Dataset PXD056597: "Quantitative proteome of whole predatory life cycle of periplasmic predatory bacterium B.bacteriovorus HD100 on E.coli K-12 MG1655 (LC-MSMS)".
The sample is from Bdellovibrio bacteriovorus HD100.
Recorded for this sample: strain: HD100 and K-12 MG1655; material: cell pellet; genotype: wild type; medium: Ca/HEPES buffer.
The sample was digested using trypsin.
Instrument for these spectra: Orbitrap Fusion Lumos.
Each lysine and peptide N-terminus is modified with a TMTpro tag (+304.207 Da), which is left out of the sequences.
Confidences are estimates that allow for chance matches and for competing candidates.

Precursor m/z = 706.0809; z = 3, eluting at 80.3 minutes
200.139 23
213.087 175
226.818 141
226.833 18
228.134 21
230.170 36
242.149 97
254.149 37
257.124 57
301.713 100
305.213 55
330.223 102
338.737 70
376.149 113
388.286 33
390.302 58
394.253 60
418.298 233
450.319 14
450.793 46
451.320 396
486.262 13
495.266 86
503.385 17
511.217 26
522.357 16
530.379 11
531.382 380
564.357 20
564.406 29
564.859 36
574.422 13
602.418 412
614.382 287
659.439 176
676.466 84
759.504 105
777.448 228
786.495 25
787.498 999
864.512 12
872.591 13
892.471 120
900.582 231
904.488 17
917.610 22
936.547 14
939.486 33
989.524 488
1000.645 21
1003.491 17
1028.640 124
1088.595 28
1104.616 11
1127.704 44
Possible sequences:
1) IIAGQIQVPDYYK 99%
Mods: only the fixed ones; Chemical formula: C87[13C]14H160N18[15N]4O26; Calculated mass: 2115.2225 Da; Precursor mass error: -0.8 ppm; Backbone bonds with an ion: 12 of 12; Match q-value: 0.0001; Order not shown by the fragments: none
Fragment assignments: QV-CO internal (200.139), PD internal (213.087), QV internal (228.134), QI internal (242.149), AGQ internal (257.124), whole tag (305.213), PDY internal (376.149), a1 (390.302), b1 (418.298), y1 (451.320), y5-H2O(2+) (486.262), y5(2+) (495.266), a2 (503.385), b2 (531.382), a3 (574.422), b3 (602.418), y2 (614.382), b4 (659.439), a5 (759.504), y3 (777.448), b5 (787.498), a6 (872.591), y4 (892.471), b6 (900.582), y5 (989.524), a7 (1000.645), b7 (1028.640), y6 (1088.595), b8 (1127.704)